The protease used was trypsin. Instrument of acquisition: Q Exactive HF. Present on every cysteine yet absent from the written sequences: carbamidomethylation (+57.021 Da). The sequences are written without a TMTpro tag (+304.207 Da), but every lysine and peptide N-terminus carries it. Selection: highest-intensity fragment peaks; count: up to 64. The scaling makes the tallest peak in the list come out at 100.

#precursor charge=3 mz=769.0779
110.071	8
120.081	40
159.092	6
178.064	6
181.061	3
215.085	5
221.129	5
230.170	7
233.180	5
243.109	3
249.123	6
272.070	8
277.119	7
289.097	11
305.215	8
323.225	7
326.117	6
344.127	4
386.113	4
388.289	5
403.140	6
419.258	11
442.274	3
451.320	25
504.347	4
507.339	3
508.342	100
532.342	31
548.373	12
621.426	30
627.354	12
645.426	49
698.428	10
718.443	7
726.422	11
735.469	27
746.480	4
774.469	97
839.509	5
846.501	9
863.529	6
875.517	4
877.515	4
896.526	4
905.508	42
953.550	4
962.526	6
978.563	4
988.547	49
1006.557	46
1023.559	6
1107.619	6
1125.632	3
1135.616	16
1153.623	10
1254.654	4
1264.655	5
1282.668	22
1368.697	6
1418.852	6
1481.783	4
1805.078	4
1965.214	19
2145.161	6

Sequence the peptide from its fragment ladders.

Given a precursor m/z of 769.0779 and a charge of 3+, the neutral mass equals 2304.212 Da.

y ladder, starting at 19.018 for water plus a proton, read from the C-terminus:
y1 451.320: +432.302 = K(+304.21)
y2 508.342: +57.022 = G
y3 621.426: +113.084 = L/I
y4 735.469: +114.043 = N
y5 863.529: +128.060 = Q
y6 1023.559: +160.030 = C(+57.02)
Interval from the last y ion to the full peptide (MH+): 1281.66 = an open gap

b ions read from the N-terminal end; the starting point is a proton (1.007):
b1 419.258: +418.251 = N with the terminal +304.21
b2 532.342: +113.084 = L/I
b3 645.426: +113.084 = L/I
b4 774.469: +129.043 = E
b5 905.508: +131.039 = M
b6 1006.557: +101.049 = T
b7 1153.623: +147.066 = F
b8 1282.668: +129.045 = E

So the match is NLLEMTFECQNLGK, and its mass works out to 2304.210 Da. Caveat: nothing in these steps tells L from I.

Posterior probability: 99%
Explained peaks: imm F 120.081; int(TF-CO) 221.129; int(QN) 243.109; int(TF) 249.123; int(FE) 277.119; int(CQ) 289.097; intact tag 305.215; int(CQN) 403.140; b1 419.258; y1 451.320; a2 504.347; y2 508.342; b2 532.342; y3 621.426; b3 645.426; y4-NH3 718.443; y4 735.469; b4 774.469; y5-NH3 846.501; y5 863.529; a5 877.515; b5 905.508; a6 978.563; b6-H2O 988.547; b6 1006.557; y6 1023.559; a7 1125.632; b7-H2O 1135.616; b7 1153.623; b8-H2O 1264.655; b8 1282.668